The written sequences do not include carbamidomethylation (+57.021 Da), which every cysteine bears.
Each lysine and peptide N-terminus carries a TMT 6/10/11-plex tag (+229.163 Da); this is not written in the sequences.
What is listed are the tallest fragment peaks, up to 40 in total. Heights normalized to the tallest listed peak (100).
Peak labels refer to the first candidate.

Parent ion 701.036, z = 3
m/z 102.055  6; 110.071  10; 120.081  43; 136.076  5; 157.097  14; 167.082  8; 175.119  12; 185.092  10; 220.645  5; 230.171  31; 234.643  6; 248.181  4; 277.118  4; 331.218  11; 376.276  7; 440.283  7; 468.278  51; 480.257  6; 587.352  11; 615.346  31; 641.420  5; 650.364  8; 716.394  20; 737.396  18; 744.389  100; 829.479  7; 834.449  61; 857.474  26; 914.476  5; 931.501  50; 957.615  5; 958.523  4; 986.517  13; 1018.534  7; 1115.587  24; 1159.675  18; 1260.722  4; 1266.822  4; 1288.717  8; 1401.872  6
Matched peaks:
  175.119 y1
  480.257 y4
  650.364 y6
  737.396 y7
  834.449 y8
  931.501 y9
  1018.534 y10
  1115.587 y11
  331.218 b1
  468.278 b2
  234.643 b2++
  615.346 b3
  744.389 b4
  857.474 b5
  986.517 b6
  914.476 y9-NH3
  440.283 a2
  587.352 a3
  716.394 a4
  829.479 a5
  958.523 a6
  157.097 int PS-CO
  167.082 int PS-H2O
  185.092 int PS
  277.118 int FE
  102.055 immonium E
  110.071 immonium H
  120.081 immonium F
  230.171 tag ion
Rank 1: THFELEPSPPSGLGFTR
Match confidence: secure
Not ruled out: n/a
Molecular formula: C93[13C]4H146N23[15N]O28 | Calculated monoisotopic mass: 2100.0843 Da | Cleavages seen: 13 of 16 | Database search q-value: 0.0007 | Protein match: Tight junction protein ZO-3 (TJP3, O95049) | Position in protein: 482-498 | Protein's organism: Homo sapiens

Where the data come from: Sampled organism(s): Homo sapiens. The proteins underwent trypsin digestion. For these measurements the instrument was Q Exactive HF-X. Note that fragments of known charge are reported as if singly charged.